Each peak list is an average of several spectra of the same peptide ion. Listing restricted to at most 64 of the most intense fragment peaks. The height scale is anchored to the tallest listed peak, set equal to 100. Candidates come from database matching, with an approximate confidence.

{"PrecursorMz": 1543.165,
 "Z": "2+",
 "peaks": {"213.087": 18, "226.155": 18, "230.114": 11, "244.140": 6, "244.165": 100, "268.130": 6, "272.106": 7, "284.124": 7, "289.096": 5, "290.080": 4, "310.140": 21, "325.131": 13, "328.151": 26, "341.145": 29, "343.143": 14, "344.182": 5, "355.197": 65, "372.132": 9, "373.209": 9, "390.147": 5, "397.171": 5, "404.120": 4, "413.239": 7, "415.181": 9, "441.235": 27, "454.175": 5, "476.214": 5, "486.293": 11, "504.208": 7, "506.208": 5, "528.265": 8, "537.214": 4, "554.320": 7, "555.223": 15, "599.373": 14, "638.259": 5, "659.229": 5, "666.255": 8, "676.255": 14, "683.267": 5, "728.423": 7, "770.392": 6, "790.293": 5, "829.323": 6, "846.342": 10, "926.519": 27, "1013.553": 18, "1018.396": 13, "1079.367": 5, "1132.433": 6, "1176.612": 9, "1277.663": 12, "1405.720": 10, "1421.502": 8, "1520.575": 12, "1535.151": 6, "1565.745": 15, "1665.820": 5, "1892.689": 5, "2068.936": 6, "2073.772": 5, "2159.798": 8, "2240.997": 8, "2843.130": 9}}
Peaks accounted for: 213.087 internal PD | 226.155 y(2)-H2O | 230.114 internal GAT | 244.165 y(2) | 272.106 b(2) | 284.124 internal APD | 289.096 internal C[Carbamidomethyl]GA | 290.080 internal C[Carbamidomethyl]E | 310.140 internal PTE-H2O | 325.131 b(3)-H2O | 328.151 internal PTE | 341.145 internal PDQ | 343.143 b(3) | 344.182 internal TEL | 355.197 y(3)-H2O | 373.209 y(3) | 390.147 internal C[Carbamidomethyl]GAT | 404.120 internal NC[Carbamidomethyl]E | 415.181 internal SPTE | 441.235 internal PTEL | 486.293 y(4) | 504.208 internal PDQY | 537.214 b(5)-H2O | 554.320 internal PTELI | 555.223 b(5) | 599.373 y(5) | 666.255 b(6)-NH3 | 676.255 internal PDQYGD | 728.423 y(6) | 829.323 b(7)-NH3 | 846.342 b(7) | 926.519 y(8) | 1013.553 y(9) | 1018.396 b(9) | 1132.433 b(10) | 1176.612 y(10) | 1277.663 y(11) | 1405.720 y(13) | 1421.502 b(12) | 1520.575 b(13) | 1565.745 y(14) | 1892.689 b(17)-NH3 | 2159.798 b(19)
Sequence: C[Pyro-carbamidomethyl]KAPDQYGDNC[Carbamidomethyl]EVC[Carbamidomethyl]GATYSPTELIEPK - 99%
PTMs: cyclised carbamidomethylation on C1, carbamidomethylation on C11 and carbamidomethylation on C14
Theoretical neutral mass: 3084.3151 Da
Matched intensity: 84%
Residues whose order the peaks leave open: C1-K2, P4-D5, Q6-Y7, G8-D9, C11-E12, G15-A16, P20-T21, P26-K27

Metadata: Taxonomy: Escherichia coli. Precursor fragmentation: HCD.